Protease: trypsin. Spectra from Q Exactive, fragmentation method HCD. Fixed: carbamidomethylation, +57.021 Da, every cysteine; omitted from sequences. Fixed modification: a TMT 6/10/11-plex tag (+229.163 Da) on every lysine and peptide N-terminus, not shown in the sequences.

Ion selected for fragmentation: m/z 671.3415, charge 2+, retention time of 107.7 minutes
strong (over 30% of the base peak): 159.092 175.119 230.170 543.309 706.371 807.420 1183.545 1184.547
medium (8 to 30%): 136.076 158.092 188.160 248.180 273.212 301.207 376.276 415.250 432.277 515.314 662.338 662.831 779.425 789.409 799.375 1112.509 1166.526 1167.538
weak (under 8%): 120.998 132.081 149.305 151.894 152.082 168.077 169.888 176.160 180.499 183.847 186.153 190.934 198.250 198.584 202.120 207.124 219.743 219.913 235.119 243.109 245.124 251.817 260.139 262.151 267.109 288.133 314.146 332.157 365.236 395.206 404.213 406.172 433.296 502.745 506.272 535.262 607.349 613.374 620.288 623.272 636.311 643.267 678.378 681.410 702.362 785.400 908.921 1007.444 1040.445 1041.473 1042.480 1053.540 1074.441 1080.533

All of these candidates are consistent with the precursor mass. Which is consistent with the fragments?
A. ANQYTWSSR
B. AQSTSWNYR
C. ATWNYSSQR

(A)

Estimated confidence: 0.99
Labelled peaks: 136.076 = Y immonium | 158.092 = y(1)-17 | 159.092 = W immonium | 175.119 = y(1) | 230.170 = tag ion | 243.109 = int(NQ) | 245.124 = y(2)-17 | 260.139 = int(TW-28) | 262.151 = y(2) | 273.212 = a(1) | 288.133 = int(TW) | 301.207 = b(1) | 332.157 = y(3)-17 | 406.172 = int(NQY) | 415.250 = b(2) | 515.314 = a(3) | 535.262 = y(4) | 543.309 = b(3) | 636.311 = y(5) | 662.338 = precursor-18^2+ | 662.831 = precursor-17^2+ | 678.378 = a(4) | 706.371 = b(4) | 779.425 = a(5) | 789.409 = b(5)-18 | 799.375 = y(6) | 807.420 = b(5) | 1041.473 = y(8) | 1042.480 = y(8) isotope | 1080.533 = b(7)